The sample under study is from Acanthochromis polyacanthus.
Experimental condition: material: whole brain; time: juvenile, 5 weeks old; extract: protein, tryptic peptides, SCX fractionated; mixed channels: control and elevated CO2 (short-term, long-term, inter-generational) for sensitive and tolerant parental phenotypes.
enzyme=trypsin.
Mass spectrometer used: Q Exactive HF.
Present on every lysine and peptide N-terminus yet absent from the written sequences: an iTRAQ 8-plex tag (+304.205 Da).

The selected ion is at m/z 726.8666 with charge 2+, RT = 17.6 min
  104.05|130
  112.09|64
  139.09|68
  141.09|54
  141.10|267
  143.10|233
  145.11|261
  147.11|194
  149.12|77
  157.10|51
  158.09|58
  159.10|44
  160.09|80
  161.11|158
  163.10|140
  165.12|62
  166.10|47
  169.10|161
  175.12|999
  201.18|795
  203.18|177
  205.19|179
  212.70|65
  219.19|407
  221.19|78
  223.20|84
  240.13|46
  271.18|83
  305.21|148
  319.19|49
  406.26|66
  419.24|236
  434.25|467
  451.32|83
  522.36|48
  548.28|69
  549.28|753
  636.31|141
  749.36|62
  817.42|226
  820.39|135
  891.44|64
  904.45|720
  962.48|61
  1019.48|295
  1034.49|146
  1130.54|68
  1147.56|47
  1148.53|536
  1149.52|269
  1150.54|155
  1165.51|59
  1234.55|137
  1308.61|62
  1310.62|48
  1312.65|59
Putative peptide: EDSPTAEMIR, 99%
Formula: C53[13C]7H101N16[15N]O22S | Monoisotopic mass: 1451.7233 Da | Precursor mass error: -3.2 ppm | Protein match: Spectrin beta chain (A0A3Q1EEU2) | Residues: 1474-1483 | Taxon: Acanthochromis polyacanthus | Neutral mass: 1451.719 Da | Residues the ladder does not order: P4-A6
What each peak is: imm M at 104.05; imm R-NH3 at 112.09; y1-NH3 at 158.09; y1 at 175.12; y2-NH3 at 271.18; tag ion at 305.21; a1 at 406.26; y3 at 419.24; b1 at 434.25; y4 at 548.28; b2 at 549.28; b3 at 636.31; y7 at 817.42; y8 at 904.45; y9 at 1019.48; b7 at 1034.49; b8 at 1165.51